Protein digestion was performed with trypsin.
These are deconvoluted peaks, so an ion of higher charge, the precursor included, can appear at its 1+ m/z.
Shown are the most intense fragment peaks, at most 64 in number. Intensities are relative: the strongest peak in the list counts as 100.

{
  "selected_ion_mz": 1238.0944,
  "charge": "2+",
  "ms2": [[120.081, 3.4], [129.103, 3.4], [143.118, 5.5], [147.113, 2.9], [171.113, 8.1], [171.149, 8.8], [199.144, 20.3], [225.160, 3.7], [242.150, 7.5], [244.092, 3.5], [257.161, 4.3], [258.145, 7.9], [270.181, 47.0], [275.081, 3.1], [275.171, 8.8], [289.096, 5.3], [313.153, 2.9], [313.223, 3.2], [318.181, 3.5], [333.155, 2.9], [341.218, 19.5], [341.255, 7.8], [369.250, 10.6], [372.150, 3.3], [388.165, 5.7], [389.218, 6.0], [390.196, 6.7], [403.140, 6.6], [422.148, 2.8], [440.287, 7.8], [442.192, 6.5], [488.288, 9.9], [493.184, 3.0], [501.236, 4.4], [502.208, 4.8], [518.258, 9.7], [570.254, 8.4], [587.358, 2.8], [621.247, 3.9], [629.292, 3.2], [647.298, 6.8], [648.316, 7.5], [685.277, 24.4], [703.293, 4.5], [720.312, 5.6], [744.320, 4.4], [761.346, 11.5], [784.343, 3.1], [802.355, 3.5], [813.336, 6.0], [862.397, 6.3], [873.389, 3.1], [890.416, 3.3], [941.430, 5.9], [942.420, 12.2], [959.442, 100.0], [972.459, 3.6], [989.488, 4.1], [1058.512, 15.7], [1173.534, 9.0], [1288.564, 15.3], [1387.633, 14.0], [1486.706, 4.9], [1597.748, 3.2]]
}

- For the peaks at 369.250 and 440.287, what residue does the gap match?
  The observed gap, 71.037, agrees with the residue mass of alanine (A), 71.037.

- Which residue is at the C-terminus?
  K, lysine.

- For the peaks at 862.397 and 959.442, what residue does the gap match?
  The interval measures 97.045 and matches proline (P), residue mass 97.053.

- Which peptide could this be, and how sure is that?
  - VVAVAFNC(cam)QVVDDVPTNEQDQK (prob. 0.99)

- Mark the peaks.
  y1 at 147.113; y2 at 275.171; y3 at 390.196; y4 at 518.258; y5 at 647.298; y6 at 761.346; y7 at 862.397; y8 at 959.442; y9 at 1058.512; y10 at 1173.534; y11 at 1288.564; y12 at 1387.633; y13 at 1486.706; b2 at 199.144; b3 at 270.181; b4 at 369.250; b5 at 440.287; b6 at 587.358; b9 at 989.488; y1-H2O at 129.103; y2-H2O at 257.161; y2-NH3 at 258.145; y4-NH3 at 501.236; y5-H2O at 629.292; y6-NH3 at 744.320; y8-H2O at 941.430; y8-NH3 at 942.420; y14-NH3 at 1597.748; b9-NH3 at 972.459; a2 at 171.149; a4 at 341.255; internal VA-CO at 143.118; internal VA at 171.113; internal AVA at 242.150; internal NE at 244.092; internal NC(cam) at 275.081; internal C(cam)Q at 289.096; internal PTN at 313.153; internal VAF at 318.181; internal AFN at 333.155; internal VAVA at 341.218; internal NEQ at 372.150; internal C(cam)QV at 388.165; internal AVAF at 389.218; internal NC(cam)Q at 403.140; internal FNC(cam) at 422.148; internal PTNE at 442.192; internal AFNC(cam) at 493.184; internal NC(cam)QV at 502.208; internal PTNEQ at 570.254; internal PTNEQD at 685.277; Imm-F at 120.081